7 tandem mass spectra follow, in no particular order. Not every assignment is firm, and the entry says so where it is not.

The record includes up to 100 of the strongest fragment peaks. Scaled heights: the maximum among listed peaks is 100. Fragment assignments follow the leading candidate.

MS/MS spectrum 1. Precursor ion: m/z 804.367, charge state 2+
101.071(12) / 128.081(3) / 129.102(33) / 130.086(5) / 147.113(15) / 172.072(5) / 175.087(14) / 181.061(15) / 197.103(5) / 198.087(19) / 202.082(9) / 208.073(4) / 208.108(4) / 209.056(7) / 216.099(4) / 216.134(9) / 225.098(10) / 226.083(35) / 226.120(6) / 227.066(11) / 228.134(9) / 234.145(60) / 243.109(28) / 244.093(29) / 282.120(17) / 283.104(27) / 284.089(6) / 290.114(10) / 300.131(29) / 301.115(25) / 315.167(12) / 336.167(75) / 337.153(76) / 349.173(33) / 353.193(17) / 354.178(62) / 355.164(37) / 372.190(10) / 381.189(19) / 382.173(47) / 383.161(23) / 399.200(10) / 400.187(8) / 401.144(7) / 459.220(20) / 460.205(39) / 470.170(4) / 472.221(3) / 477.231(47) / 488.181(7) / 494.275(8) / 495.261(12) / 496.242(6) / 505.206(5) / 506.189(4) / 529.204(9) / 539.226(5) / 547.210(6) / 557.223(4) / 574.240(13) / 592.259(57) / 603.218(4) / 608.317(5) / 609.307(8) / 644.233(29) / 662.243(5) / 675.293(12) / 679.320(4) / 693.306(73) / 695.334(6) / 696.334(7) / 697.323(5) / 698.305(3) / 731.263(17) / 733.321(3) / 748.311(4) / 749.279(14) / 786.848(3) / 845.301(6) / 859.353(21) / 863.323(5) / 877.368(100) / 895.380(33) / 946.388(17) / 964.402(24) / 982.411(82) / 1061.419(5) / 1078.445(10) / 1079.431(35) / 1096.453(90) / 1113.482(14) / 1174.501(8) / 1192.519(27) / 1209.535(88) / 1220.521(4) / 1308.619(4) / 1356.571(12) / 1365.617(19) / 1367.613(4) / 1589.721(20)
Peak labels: 101.071 (a1), 225.098 (b2-H2O), 226.083 (b2-NH3), 243.109 (b2), 282.120 (b3-H2O), 283.104 (b3-NH3), 300.131 (b3), 381.189 (b4-H2O), 382.173 (b4-NH3), 399.200 (b4), 946.388 (b9), 1192.519 (y10-NH3), 1209.535 (y10), 1308.619 (y11), 1365.617 (y12)
Proposed sequence: QNGVCTDLDECRVR
ID confidence: very likely, 90%
Other contenders: -

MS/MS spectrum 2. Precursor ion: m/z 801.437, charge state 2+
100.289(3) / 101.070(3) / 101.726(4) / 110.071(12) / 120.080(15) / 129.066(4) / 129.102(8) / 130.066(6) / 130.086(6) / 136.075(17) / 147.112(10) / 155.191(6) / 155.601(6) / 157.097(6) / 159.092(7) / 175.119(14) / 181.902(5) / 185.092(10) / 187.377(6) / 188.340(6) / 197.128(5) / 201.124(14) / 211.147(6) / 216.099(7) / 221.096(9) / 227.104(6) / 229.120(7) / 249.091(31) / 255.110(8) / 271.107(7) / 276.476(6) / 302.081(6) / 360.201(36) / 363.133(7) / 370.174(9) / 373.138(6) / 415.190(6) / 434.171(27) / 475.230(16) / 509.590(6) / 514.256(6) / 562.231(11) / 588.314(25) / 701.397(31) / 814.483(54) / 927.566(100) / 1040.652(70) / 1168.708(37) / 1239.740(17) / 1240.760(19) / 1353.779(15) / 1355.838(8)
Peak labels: 101.070 (imm. Q), 175.119 (y1), 185.092 (b2-CH4SO), 201.124 (internal ID-CO), 216.099 (internal TN), 221.096 (a2), 229.120 (internal ID), 249.091 (b2), 360.201 (y3), 363.133 (b3), 370.174 (b4-CH4SO), 434.171 (b4), 475.230 (y4), 562.231 (b5), 588.314 (y5), 701.397 (y6), 814.483 (y7), 927.566 (y8), 1040.652 (y9), 1168.708 (y10), 1239.740 (y11), 1353.779 (y12)
Proposed sequence: M(+15.99)TNAQIILLIDNAR
ID confidence: near certain, 99%
Other contenders: -

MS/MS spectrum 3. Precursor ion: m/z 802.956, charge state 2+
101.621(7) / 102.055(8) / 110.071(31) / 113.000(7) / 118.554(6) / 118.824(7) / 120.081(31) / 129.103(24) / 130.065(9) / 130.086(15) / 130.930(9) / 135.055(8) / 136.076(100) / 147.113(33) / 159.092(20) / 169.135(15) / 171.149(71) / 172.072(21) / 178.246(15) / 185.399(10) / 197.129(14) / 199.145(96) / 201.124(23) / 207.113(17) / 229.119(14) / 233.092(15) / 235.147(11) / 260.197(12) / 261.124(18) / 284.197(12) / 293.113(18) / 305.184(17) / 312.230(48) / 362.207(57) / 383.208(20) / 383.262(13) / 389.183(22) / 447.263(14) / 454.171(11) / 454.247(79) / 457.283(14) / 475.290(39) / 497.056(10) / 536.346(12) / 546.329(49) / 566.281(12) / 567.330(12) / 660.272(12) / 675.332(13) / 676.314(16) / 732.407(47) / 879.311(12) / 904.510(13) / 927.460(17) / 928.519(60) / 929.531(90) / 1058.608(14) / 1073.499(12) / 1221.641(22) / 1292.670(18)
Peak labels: 110.071 (imm. H), 129.103 (y1-H2O), 130.086 (y1-NH3), 147.113 (y1), 260.197 (y2), 457.283 (y4-H2O), 475.290 (y4), 929.531 (b8), 1221.641 (y12), 1292.670 (y13)
Proposed sequence: RRATLPHPGGSTNLK
ID confidence: very likely, 90%
Other contenders: -

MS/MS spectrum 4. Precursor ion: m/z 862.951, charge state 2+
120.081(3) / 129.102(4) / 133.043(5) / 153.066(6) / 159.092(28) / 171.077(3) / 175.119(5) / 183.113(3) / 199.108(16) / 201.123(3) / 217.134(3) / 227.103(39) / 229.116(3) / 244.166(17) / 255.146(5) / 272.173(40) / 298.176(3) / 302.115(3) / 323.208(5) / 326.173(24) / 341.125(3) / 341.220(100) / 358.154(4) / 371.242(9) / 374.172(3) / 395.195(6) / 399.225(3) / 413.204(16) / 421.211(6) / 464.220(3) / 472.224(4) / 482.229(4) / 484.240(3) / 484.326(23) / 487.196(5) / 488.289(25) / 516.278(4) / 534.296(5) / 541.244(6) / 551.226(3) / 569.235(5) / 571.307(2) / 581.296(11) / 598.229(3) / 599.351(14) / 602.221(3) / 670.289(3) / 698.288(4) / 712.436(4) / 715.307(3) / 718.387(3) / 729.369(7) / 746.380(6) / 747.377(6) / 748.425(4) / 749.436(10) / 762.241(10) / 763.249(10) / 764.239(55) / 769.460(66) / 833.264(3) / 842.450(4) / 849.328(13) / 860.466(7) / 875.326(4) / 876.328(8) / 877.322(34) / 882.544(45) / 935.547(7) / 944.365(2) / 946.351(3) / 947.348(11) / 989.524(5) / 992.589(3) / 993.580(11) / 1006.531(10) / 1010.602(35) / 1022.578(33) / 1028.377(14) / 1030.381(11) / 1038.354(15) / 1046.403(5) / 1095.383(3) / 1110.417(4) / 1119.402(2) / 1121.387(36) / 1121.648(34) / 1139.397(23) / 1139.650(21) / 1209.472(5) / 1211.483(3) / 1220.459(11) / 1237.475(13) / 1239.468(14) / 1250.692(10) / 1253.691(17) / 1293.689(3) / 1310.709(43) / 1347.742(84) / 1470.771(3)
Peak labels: 159.092 (imm. W), 175.119 (y1), 201.123 (a2), 229.116 (b2), 255.146 (y2-NH3), 272.173 (y2), 358.154 (internal WGN), 371.242 (y3), 399.225 (internal LGLD), 472.224 (b4), 484.326 (y4), 487.196 (internal WGNE), 569.235 (b5-NH3), 599.351 (y5), 698.288 (b6-NH3), 712.436 (y6), 715.307 (b6), 769.460 (y7), 882.544 (y8), 992.589 (y9-H2O), 993.580 (y9-NH3), 1010.602 (y9), 1139.650 (y10), 1253.691 (y11), 1293.689 (y12-NH3), 1310.709 (y12)
Proposed sequence: LDWGNEQLGLDLVPR
ID confidence: near certain, 99%
Other contenders: -

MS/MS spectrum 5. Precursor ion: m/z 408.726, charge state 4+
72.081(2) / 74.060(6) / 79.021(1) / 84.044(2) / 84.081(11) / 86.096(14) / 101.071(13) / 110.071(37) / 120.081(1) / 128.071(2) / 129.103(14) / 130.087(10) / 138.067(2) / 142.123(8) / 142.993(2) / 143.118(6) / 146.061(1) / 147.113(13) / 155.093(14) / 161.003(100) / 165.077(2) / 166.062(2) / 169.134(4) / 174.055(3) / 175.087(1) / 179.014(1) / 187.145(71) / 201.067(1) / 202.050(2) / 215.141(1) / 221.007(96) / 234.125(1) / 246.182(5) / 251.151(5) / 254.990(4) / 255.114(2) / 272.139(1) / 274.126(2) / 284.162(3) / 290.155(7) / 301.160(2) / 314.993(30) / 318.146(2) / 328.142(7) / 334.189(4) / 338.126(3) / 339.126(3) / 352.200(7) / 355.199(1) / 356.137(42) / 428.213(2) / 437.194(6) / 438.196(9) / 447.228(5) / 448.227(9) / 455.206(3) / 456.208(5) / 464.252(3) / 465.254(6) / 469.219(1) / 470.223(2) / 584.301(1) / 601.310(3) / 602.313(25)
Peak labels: 72.081 (imm. V), 74.060 (y1 2+), 84.081 (imm. K-NH3), 86.096 (imm. L/I), 129.103 (y1-H2O), 130.087 (y1-NH3), 147.113 (y1), 246.182 (y2), 352.200 (y7 2+), 465.254 (b8 2+)
Proposed sequence: KNPYLICPATIGDVK
ID confidence: toss-up, 60%
Other contenders: -

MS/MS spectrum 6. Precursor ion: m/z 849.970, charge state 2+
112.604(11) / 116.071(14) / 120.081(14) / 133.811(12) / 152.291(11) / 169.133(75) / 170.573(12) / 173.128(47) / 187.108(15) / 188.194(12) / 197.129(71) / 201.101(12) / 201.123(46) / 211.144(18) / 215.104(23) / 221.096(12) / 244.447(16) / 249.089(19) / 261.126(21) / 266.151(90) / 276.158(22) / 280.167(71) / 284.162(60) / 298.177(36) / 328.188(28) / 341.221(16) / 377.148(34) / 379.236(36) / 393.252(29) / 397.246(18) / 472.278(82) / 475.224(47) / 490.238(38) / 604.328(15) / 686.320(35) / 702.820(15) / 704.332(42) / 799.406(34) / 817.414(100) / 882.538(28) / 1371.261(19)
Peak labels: -
Proposed sequence: unassigned

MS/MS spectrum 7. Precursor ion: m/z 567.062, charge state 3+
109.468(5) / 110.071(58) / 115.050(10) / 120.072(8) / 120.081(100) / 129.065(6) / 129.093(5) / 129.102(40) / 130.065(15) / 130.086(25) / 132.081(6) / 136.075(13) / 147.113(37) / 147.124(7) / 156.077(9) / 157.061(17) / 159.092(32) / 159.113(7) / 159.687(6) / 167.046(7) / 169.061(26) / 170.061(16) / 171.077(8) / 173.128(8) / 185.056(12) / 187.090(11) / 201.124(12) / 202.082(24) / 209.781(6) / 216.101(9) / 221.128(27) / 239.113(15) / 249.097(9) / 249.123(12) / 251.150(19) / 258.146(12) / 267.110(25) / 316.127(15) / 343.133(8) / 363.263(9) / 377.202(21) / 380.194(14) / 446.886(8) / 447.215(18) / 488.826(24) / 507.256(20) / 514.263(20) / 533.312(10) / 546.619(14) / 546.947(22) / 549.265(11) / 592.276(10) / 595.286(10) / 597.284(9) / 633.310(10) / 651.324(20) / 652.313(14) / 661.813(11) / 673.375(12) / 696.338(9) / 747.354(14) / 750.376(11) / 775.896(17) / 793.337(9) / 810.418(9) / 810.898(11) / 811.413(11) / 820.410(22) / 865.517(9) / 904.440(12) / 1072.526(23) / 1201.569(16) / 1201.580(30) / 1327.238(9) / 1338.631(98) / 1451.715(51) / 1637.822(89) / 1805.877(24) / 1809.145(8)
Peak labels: -
Proposed sequence: unassigned

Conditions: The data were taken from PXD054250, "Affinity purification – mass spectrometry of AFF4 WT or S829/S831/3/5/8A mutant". Taxonomy: Homo sapiens. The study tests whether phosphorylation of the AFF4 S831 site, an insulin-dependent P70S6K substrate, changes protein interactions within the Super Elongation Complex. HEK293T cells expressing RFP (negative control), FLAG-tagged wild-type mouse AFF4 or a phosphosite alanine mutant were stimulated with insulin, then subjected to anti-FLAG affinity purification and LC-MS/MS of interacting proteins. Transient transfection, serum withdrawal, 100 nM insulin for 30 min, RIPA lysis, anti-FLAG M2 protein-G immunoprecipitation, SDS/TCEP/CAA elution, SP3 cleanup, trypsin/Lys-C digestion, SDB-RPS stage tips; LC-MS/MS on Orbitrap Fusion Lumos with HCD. Digestion: trypsin. MS instrument: Orbitrap Fusion Lumos. Fragments with a clear isotope pattern were recalculated as singly charged ions.